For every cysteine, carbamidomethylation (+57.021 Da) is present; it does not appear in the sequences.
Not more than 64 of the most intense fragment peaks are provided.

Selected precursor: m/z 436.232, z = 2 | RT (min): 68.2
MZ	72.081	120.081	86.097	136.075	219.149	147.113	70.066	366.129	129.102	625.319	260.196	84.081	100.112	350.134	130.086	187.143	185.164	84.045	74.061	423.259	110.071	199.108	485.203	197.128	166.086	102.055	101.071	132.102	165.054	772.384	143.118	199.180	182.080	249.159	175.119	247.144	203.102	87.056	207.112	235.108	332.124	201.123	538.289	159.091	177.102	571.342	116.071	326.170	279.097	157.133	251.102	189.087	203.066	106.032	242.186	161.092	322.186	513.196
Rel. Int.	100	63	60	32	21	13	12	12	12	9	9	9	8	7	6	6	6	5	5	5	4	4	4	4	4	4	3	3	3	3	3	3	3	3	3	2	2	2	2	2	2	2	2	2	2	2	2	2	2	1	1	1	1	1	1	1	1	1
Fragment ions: 147.11 y1, 260.20 y2, 423.26 y3, 538.29 y4, 625.32 y5, 772.38 y6, 247.14 b2, 129.10 y1-H2O, 130.09 y1-NH3, 242.19 y2-H2O, 219.15 a2, 203.07 int(SD), 207.11 int(FS-CO), 235.11 int(FS), 251.10 int(DY-CO), 279.10 int(DY), 332.12 int(FSD-H2O), 350.13 int(FSD), 366.13 int(SDY), 513.20 int(FSDY), 72.08 imm. V, 84.08 imm. K-NH3, 86.10 imm. L/I, 120.08 imm. F, 136.08 imm. Y
Match: VFSDYLK
Confidence: 0.99
PTMs: none
Elemental formula: C42H62N8O12
Monoisotopic mass: 870.4487 Da
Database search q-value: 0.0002
Measured neutral mass: 870.449 Da
Order not fixed by the main ion series: none

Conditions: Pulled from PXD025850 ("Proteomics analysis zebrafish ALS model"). The sample derives from Danio rerio. Sample details: material: whole larvae; time: 6 days post fertilization. Protease: trypsin. The data come from Q Exactive.